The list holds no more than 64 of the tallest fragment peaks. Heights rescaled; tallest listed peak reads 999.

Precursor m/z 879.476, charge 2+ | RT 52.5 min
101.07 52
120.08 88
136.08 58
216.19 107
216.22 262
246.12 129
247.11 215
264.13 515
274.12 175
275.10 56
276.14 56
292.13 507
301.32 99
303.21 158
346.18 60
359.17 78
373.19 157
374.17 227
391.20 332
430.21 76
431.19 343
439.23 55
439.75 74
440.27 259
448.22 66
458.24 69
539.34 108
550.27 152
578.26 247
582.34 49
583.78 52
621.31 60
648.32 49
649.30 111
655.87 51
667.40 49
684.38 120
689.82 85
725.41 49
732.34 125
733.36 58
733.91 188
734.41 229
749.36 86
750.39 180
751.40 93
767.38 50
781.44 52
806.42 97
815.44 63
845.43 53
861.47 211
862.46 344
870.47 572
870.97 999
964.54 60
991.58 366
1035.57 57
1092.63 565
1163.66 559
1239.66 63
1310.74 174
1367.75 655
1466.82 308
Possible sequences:
1. QYVGFATLPNQVHRK (prob. 99%)
Calculated monoisotopic mass: 1756.9373 Da; Intensity explained: 79%; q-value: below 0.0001; Measured neutral mass: 1756.937 Da
Fragment ions: 303.21 y2 +RK, 440.27 y3 +H, 539.34 y4 +V, 667.40 y5 +Q, 781.44 y6 +N, 439.75 y7++ +P, 991.58 y8 +L, 1092.63 y9 +T, 1163.66 y10 +A, 582.34 y10++, 1310.74 y11 +F, 655.87 y11++, 1367.75 y12 +G, 684.38 y12++, 1466.82 y13 +V, 733.91 y13++, 815.44 y14++ +Y, 292.13 b2 +QY, 391.20 b3 +V, 448.22 b4 +G, 767.38 b7 +FAT, 806.42 b14++, 861.47 y7-NH3, 274.12 b2-H2O, 275.10 b2-NH3, 373.19 b3-H2O, 374.17 b3-NH3, 430.21 b4-H2O, 431.19 b4-NH3, 578.26 b5-NH3, 648.32 b6-H2O, 649.30 b6-NH3, 749.36 b7-H2O, 101.07 a1, 264.13 a2, 870.47 precursor-H2O++, 870.97 precursor-NH3++, 276.14 GFA internal, 439.23 PNQV internal, 120.08 F immonium, 136.08 Y immonium, 734.41 y13++ isotope

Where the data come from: Species sampled: Mus musculus. Sample conditions: strain: C57BL/10J; extract: SDS lysate, MED FASP LysC and trypsin digest. enzyme=trypsin. The instrument was Q Exactive HF, and the fragmentation method was HCD.